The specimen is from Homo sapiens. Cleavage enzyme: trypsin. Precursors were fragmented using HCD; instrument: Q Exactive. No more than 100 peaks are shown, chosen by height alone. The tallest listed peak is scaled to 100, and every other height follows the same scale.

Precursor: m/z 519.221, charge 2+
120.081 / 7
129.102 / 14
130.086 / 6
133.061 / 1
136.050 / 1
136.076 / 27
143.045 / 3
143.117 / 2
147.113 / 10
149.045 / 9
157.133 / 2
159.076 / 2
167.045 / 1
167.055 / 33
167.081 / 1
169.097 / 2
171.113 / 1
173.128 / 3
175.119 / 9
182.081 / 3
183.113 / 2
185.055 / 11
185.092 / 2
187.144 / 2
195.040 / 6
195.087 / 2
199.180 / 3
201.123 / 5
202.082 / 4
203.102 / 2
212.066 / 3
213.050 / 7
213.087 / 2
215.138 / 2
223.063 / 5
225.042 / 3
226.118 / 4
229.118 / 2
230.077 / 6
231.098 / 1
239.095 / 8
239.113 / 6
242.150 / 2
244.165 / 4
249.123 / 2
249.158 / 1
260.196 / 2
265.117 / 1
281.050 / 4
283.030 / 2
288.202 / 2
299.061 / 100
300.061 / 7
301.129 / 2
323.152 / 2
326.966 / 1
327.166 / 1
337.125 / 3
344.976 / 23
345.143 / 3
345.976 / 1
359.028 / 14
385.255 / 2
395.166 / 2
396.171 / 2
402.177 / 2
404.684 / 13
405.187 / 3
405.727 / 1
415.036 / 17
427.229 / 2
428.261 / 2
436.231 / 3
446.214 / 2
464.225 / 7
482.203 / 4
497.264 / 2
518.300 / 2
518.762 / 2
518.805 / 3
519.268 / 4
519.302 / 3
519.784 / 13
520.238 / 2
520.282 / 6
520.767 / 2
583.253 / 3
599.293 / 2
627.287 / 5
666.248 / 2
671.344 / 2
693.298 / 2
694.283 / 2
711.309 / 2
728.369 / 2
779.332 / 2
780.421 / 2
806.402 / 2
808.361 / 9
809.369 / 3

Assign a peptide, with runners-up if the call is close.
DNPQTHYY
Assignment confidence: very strong

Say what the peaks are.
136.076 (immonium Y) | 182.081 (y1) | 202.082 (a2) | 212.066 (b2-H2O) | 213.050 (b2-NH3) | 230.077 (b2) | 345.143 (y2) | 404.684 (y6²⁺) | 405.187 (y6²⁺+i) | 482.203 (y3) | 583.253 (y4) | 693.298 (b6) | 694.283 (y5-NH3) | 711.309 (y5) | 808.361 (y6) | 809.369 (y6+i)

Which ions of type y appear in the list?
y1, y2, y3, y4, y5 and y6.

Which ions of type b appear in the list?
b2 and b6.

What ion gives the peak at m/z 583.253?
The peak at m/z 583.253 is assigned to y4, which represents the last 4 residues (THYY), charge 1+.